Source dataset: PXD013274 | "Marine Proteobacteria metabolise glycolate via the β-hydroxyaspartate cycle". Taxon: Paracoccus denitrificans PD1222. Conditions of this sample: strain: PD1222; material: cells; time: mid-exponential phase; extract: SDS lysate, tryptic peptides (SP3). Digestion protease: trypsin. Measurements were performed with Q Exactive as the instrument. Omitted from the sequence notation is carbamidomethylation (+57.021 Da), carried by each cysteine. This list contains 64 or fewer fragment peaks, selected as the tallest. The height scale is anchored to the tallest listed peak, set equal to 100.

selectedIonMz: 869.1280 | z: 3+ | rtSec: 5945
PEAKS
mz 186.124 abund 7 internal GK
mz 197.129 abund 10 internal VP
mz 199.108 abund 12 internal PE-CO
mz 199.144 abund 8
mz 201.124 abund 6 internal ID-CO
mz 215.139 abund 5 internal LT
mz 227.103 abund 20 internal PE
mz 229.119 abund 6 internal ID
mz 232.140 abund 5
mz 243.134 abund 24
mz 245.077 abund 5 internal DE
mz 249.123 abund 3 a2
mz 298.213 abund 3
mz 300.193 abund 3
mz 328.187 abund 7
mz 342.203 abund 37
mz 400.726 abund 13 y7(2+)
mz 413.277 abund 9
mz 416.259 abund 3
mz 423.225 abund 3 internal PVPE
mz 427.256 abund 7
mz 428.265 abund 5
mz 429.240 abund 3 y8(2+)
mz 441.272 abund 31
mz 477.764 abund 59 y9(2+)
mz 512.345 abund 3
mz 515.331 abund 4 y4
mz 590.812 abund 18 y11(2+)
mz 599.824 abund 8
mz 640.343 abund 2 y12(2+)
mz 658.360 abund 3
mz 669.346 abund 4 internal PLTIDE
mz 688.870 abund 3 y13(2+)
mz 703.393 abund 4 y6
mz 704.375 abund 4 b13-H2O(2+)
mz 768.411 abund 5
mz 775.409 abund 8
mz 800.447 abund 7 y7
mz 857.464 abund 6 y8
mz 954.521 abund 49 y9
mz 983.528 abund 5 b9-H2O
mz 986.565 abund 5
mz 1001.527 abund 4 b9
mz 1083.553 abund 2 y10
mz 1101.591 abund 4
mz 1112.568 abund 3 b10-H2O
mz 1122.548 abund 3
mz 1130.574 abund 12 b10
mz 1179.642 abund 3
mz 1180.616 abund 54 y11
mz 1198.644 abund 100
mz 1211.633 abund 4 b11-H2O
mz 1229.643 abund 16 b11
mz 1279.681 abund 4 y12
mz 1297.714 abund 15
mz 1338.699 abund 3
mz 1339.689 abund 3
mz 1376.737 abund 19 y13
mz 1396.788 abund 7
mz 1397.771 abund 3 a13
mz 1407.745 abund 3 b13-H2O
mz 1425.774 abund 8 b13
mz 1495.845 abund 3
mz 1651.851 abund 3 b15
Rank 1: EFGKPLTIDEVPVPEPGPGMIQVR
Confidence: very likely
PTMs: none | Precursor error: +0.0 ppm | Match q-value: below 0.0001 | Source protein: alcohol dehydrogenase (Pden_2367, A1B4L3) | Position in protein: 12-35
Likely co-fragmented peptide: IEVVVPDEQLSLAIGR/2 at m/z 869.49, with 232.140 (y2), 243.134 (b2), 342.203 (b3), 416.259 (y4), 441.272 (b4), 986.565 (y9), 1101.591 (y10), 1198.644 (y11), 1297.714 (y12), 1396.788 (y13), 1495.845 (y14)